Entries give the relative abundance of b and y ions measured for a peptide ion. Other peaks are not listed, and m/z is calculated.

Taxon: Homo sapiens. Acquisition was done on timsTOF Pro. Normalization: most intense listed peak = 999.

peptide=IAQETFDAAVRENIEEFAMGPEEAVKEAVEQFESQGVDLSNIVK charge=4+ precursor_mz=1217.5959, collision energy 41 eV
246.181 284 y2+
313.187 242 b3+
359.265 429 y3+
442.230 378 b4+
473.308 940 y4+
536.803 686 y10++
543.277 103 b5+
560.340 949 y5+
580.320 301 y11++
644.841 272 y12++
666.333 275 b12++
673.424 559 y6+
690.346 225 b6+
718.375 473 y13++
723.355 284 b13++
779.897 257 b14++
782.404 263 y14++
788.451 999 y7+
805.373 210 b7+
844.418 284 b15++
846.926 242 y15++
876.410 328 b8+
887.520 402 y8+
896.460 118 y16++
908.939 491 b16++
944.541 709 y9+
947.447 225 b9+
982.473 313 b17++
996.500 272 y18++
1017.992 411 b18++
1046.515 148 b10+
1060.547 269 y19++
1072.600 287 y10+
1083.512 367 b19++
1110.081 174 y20++
1112.023 470 b20++
1145.600 411 y21++
1159.632 482 y11+
1210.121 242 y22++
1288.674 151 y12+
1289.592 30 b23++
1323.169 157 y24++
1325.110 186 b24++
1331.659 251 b12+
1351.680 245 y25++
1374.645 145 b25++
1417.200 370 y26++
1435.743 177 y13+
1438.692 198 b26++
1445.702 100 b13+
1452.718 189 y27++
1503.214 204 b27++
1526.253 148 y28++
1558.786 139 b14+
1588.266 30 b29++
1652.788 198 b30++

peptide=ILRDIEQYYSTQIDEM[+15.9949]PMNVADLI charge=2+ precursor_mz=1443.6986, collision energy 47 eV
383.277 941 b3+
644.361 769 y6+
868.489 344 b7+
872.455 551 y8+
1031.552 562 b8+
1194.615 999 b9+
1263.560 643 y11+

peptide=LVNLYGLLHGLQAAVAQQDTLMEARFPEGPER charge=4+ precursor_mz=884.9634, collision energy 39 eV
327.203 584 b3+
440.287 622 b4+
696.904 999 b13++
1080.620 679 b10+
1392.800 292 b13+

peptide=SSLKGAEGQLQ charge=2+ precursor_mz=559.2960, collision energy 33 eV
416.250 571 b4+
473.272 892 b5+
544.309 830 b6+
673.352 901 b7+
730.373 410 b8+
858.432 999 b9+
943.521 758 y9+
971.516 562 b10+

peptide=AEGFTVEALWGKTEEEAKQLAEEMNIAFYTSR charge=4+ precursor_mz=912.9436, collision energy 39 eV
258.108 395 b3+
262.151 777 y2+
337.169 909 y5++
363.199 742 y3+
405.177 527 b4+
506.225 694 b5+
526.262 437 y4+
605.293 506 b6+
645.330 999 b12++
673.330 652 y5+
716.332 340 y12++
734.336 721 b7+
744.367 805 y6+
836.904 597 y14++
857.452 333 y7+
971.495 500 y8+
1065.512 62 y18++
1102.535 527 y9+
1104.536 270 b10+
1109.555 597 b20++
1145.073 375 b21++
1180.557 548 y20++
1231.578 347 y10+
1244.605 416 y21++
1274.116 465 b23++
1360.620 284 y11+
1396.658 389 b25++

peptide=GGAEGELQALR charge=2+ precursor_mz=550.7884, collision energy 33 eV
288.203 474 y2+
315.130 409 b4+
359.240 413 y3+
487.299 672 y4+
600.383 607 y5+
729.425 215 y6+
786.447 999 y7+
915.489 289 y8+
926.458 289 b10+
986.527 202 y9+

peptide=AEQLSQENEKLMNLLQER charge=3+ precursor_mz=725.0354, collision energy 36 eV
329.146 554 b3+
432.220 61 y3+
442.230 446 b4+
545.304 425 y4+
657.320 479 b6+
658.388 722 y5+
701.338 999 b12++
758.893 452 y12++
772.431 648 y6+
814.901 486 b14++
822.922 918 y13++
866.438 594 y14++
903.472 385 y7+
922.980 446 y15++
987.010 790 y16++
1016.556 230 y8+
1029.448 425 b9+